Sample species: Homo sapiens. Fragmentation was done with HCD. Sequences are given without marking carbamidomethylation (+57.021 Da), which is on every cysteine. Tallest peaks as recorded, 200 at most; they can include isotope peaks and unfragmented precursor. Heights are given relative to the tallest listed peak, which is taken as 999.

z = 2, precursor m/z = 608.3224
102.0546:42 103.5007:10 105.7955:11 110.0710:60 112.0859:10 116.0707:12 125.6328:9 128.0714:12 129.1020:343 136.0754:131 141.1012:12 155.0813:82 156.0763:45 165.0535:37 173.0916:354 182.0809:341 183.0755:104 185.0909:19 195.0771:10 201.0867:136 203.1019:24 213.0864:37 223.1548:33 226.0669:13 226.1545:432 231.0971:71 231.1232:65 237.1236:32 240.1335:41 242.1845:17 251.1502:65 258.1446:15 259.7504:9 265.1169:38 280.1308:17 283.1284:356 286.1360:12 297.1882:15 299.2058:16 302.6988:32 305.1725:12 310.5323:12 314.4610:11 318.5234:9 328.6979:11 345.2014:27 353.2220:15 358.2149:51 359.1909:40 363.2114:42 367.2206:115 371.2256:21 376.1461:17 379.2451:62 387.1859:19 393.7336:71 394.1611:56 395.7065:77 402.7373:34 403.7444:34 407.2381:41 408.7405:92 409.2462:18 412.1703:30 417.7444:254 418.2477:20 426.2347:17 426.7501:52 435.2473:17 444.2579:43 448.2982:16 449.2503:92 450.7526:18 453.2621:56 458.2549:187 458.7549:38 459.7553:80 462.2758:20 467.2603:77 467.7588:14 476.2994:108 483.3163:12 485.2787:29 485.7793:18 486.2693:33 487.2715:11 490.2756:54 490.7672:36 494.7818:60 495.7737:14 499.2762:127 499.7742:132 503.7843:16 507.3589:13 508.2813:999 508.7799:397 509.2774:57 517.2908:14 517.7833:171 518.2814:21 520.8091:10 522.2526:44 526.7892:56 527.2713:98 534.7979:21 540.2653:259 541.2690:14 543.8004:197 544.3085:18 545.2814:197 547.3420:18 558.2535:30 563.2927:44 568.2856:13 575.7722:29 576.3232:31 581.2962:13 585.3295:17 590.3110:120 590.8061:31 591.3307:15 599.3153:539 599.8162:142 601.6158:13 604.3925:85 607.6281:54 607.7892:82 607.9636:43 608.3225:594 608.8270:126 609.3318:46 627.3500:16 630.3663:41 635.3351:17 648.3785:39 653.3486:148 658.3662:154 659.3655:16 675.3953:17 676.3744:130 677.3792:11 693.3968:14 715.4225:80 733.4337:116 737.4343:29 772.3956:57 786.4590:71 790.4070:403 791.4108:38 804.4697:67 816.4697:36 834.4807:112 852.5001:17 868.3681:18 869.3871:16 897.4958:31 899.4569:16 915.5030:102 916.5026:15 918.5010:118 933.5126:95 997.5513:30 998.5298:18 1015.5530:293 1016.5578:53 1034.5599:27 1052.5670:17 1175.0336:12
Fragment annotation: 182.0809: y1+, 283.1284: y2+, 412.1703: y3+, 540.2653: y4+, 653.3486: y5+, 790.4070: y6+, 395.7065: y6++, 918.5010: y7+, 459.7553: y7++, 1015.5530: y8+, 508.2813: y8++, 543.8004: y9++, 201.0867: b2+, 426.2347: b4+, 563.2927: b5+, 676.3744: b6+, 804.4697: b7+, 402.7373: b7++, 933.5126: b8+, 467.2603: b8++, 1034.5599: b9+, 517.7833: b9++, 265.1169: y2-H2O+, 394.1611: y3-H2O+, 522.2526: y4-H2O+, 635.3351: y5-H2O+, 772.3956: y6-H2O+, 450.7526: y7-H2O++, 997.5513: y8-H2O+, 998.5298: y8-NH3+, 499.2762: y8-H2O++, 534.7979: y9-H2O++, 183.0755: b2-H2O+, 280.1308: b3-H2O+, 545.2814: b5-H2O+, 658.3662: b6-H2O+, 786.4590: b7-H2O+, 393.7336: b7-H2O++, 915.5030: b8-H2O+, 458.2549: b8-H2O++, 102.0546: a1+, 173.0916: a2+, 648.3785: a6+, 599.3153: precursor-H2O++, 608.3225: precursor++, 203.1019: ET-CO internal, 213.0864: ET-H2O internal, 223.1548: HI-CO internal, 226.1545: PK internal, 231.0971: ET internal, 240.1335: KE-H2O internal, 242.1845: IK internal, 251.1502: HI internal, 258.1446: KE internal, 359.1909: KET internal, 363.2114: PKH internal, 371.2256: IKE internal, 379.2451: KHI internal, 476.2994: PKHI internal, 604.3925: PKHIK internal, 733.4337: PKHIKE internal, 110.0710: immonium H, 136.0754: immonium Y, 458.7549: b8-H2O++ iso1, 467.7588: b8++ iso1, 499.7742: y8-H2O++ iso1, 508.7799: y8++ iso1, 509.2774: y8++ iso2, 518.2814: b9++ iso1, 541.2690: y4+ iso1, 599.8162: precursor-H2O++ iso1, 608.8270: precursor++ iso1, 609.3318: precursor++ iso2, 659.3655: b6-H2O+ iso1, 677.3792: b6+ iso1, 791.4108: y6+ iso1, 916.5026: b8-H2O+ iso1, 1016.5578: y8+ iso1
Proposed peptide: EAPKHIKETY
Posterior probability: 0.99
Competing matches: none in contention
Elemental formula: C55H86N14O17
Mass error: +0.6 ppm
Intensity explained: 74%
Backbone bonds with an ion: 9 of 9